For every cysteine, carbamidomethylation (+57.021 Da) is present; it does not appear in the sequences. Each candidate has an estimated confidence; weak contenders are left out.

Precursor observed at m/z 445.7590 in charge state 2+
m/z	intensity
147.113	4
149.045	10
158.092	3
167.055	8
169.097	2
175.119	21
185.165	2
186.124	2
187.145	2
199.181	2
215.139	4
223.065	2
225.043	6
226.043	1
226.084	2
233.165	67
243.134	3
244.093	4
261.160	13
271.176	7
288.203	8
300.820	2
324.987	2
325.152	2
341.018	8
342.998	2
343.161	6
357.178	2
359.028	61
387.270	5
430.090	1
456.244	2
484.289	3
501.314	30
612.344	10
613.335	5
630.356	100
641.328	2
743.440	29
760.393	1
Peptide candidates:
1) FLQDVIR - 95%
Modified residues: none | Calculated monoisotopic mass: 889.5022 Da | Explained intensity: 64% | Neutral mass: 889.503 Da
Assignments: 175.119 = y1; 288.203 = y2; 387.270 = y3; 630.356 = y5; 743.440 = y6; 261.160 = b2; 158.092 = y1-NH3; 271.176 = y2-NH3; 484.289 = y4-H2O; 612.344 = y5-H2O; 613.335 = y5-NH3; 233.165 = a2; 244.093 = internal-QD; 343.161 = internal-QDV; 357.178 = internal-LQD; 456.244 = internal-LQDV

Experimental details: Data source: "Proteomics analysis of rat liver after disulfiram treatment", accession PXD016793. The specimen is from Rattus norvegicus. The study asks how long-term dietary disulfiram changes the liver proteome in relation to its anti-obesity effects. Male Sprague-Dawley rats were fed standard diet alone or supplemented with a low or high dose of disulfiram for 12 weeks (8 per group). Livers were analysed by label-free proteomics. Sample details: strain: Sprague-Dawley; material: liver; treatment: none (standard diet alone); dose: 0 mg/kg body weight; medium: standard diet; time: 12 weeks. Digestion was done with trypsin. Fragmentation was carried out by HCD, with Q Exactive as the instrument.